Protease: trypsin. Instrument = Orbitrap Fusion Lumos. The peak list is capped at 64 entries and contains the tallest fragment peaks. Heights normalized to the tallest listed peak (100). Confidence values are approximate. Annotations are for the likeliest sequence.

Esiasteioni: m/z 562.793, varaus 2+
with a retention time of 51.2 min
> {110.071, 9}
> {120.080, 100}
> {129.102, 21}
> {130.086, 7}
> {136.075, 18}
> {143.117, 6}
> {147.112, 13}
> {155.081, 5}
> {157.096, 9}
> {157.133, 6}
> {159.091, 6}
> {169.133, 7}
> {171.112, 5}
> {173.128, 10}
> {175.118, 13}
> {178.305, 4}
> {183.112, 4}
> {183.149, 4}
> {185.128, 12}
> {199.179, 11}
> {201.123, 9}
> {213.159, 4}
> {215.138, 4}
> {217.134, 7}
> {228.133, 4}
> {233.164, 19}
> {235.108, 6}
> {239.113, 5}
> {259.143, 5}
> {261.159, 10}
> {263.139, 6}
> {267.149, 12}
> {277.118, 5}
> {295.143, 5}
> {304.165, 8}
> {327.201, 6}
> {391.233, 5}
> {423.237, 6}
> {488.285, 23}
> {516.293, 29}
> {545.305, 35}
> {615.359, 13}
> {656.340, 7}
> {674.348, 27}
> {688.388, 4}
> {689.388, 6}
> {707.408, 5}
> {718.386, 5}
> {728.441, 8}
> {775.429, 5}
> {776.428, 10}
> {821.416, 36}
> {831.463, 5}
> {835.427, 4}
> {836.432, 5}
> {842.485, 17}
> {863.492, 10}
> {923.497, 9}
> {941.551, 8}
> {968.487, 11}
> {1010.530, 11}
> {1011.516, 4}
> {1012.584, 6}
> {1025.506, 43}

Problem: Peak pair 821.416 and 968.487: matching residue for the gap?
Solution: The spacing of 147.071 matches phenylalanine (F), whose residue mass is 147.068.

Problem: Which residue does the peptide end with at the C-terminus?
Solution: Lysine, written K.

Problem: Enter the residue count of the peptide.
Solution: The peptide has 10 residues.

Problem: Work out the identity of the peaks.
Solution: F immonium 120.080, a2 129.102, y1-NH3 130.086, y1 147.112, int(GP) 155.081, b2 157.096, int(FF-CO) 267.149, int(FE) 277.118, int(FF) 295.143, b3 304.165, y3 391.233, y4 488.285, y5 545.305, y6-H2O 656.340, y6 674.348, y7 821.416, y8 968.487, y9 1025.506

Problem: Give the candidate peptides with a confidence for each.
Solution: VGFFEGPPFK
Confidence in the match: confident, 99%

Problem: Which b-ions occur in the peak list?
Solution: b2 and b3.

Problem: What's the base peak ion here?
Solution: That peak, m/z 120.080, is F immonium: the immonium ion of phenylalanine.

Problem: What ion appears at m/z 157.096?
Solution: m/z 157.096 is due to b2, that is, the first 2 residues (VG), charge 1+.